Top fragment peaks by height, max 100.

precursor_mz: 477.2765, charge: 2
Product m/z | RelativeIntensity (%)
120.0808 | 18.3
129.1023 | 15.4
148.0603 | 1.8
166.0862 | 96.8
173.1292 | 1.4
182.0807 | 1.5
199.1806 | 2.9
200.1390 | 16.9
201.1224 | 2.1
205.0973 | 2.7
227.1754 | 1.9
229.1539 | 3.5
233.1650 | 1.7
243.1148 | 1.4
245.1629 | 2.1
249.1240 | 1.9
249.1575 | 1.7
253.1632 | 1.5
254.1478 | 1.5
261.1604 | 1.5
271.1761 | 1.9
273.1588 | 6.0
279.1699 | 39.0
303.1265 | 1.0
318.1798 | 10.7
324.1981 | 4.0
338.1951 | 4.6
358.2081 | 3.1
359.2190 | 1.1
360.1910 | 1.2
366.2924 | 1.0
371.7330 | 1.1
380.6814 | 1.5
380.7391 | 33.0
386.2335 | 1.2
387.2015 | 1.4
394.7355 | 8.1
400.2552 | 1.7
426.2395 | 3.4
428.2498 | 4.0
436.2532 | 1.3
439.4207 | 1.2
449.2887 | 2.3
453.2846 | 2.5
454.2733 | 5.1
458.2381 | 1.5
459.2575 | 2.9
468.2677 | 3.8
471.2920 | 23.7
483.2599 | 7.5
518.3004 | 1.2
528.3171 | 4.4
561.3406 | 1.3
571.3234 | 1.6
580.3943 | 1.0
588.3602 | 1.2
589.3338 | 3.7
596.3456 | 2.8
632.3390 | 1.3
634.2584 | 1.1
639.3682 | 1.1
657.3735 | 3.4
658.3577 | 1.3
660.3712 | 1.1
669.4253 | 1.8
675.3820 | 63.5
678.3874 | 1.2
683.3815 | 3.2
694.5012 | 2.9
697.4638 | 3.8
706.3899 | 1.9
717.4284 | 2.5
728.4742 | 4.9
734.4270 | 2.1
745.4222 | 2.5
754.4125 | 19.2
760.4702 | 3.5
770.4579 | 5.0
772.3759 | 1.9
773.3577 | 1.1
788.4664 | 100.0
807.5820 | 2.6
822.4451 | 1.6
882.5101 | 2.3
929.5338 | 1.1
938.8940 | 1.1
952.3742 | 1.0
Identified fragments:
166.0862 → y1 +F
279.1699 → y2 +I
426.2395 → y3 +F
483.2599 → y4 +G
596.3456 → y5 +I
683.3815 → y6 +S
754.4125 → y7 +A
882.5101 → y8 +K
200.1390 → b2 +AK
271.1761 → b3 +A
358.2081 → b4 +S
471.2920 → b5 +I
528.3171 → b6 +G
675.3820 → b7 +F
338.1951 → b7(2+)
788.4664 → b8 +I
394.7355 → b8(2+)
261.1604 → y2-H2O
253.1632 → b3-H2O
254.1478 → b3-NH3
453.2846 → b5-H2O
657.3735 → b7-H2O
658.3577 → b7-NH3
770.4579 → b8-H2O
760.4702 → a8
468.2677 → parent-H2O(2+)
173.1292 → int(SI-CO)
201.1224 → int(SI)
205.0973 → int(GF)
318.1798 → int(IGF)
400.2552 → int(KASI)
120.0808 → imm(F)
Call: AKASIGFIF (0.99)
Molecular formula: C47H72N10O11
Mass error: +0.3 ppm
Explained intensity: 75%
Cleavages seen: 8 of 8
Measured neutral mass: 952.538 Da
Residues the ladder does not order: none

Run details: Recorded for this sample: run type: standard. For these spectra the fragmentation method was HCD. The sample consists of synthetic peptides.